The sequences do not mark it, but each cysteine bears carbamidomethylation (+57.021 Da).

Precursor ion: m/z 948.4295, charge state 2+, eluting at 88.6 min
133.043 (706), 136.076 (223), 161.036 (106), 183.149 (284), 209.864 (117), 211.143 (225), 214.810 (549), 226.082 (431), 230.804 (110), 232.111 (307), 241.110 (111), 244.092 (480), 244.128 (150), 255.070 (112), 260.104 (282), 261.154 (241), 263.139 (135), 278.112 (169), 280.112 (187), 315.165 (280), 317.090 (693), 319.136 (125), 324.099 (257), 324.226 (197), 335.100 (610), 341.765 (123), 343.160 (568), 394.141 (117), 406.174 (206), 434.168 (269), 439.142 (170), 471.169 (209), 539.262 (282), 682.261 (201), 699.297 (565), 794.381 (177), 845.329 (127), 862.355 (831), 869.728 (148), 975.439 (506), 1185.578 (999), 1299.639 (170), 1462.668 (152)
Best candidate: SSCVYNPIIYCFMNK, probability 0.99
Monoisotopic mass: 1894.8416 Da; Precursor error: +1.5 ppm; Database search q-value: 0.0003; Neutral mass: 1894.844 Da
Ion assignments: 261.154 = y2 +NK, 539.262 = y4 +FM, 699.297 = y5 +C, 862.355 = y6 +Y, 975.439 = y7 +I, 1185.578 = y9 +PI, 1299.639 = y10 +N, 1462.668 = y11 +Y, 335.100 = b3 +SSC, 434.168 = b4 +V, 244.128 = y2-NH3, 682.261 = y5-NH3, 845.329 = y6-NH3, 317.090 = b3-H2O, 406.174 = a4, 183.149 = int. PI-CO, 211.143 = int. PI, 232.111 = int. CV-CO, 260.104 = int. CV, 263.139 = int. VY, 278.112 = int. YN, 324.099 = int. YC, 324.226 = int. PII, 439.142 = int. CFM, 471.169 = int. YCF, 133.043 = imm. C(cam), 136.076 = imm. Y

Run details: Species listed for the study: Bos taurus and Mus musculus. The proteins had been digested by trypsin. Which instrument and fragmentation? Q Exactive HF and HCD.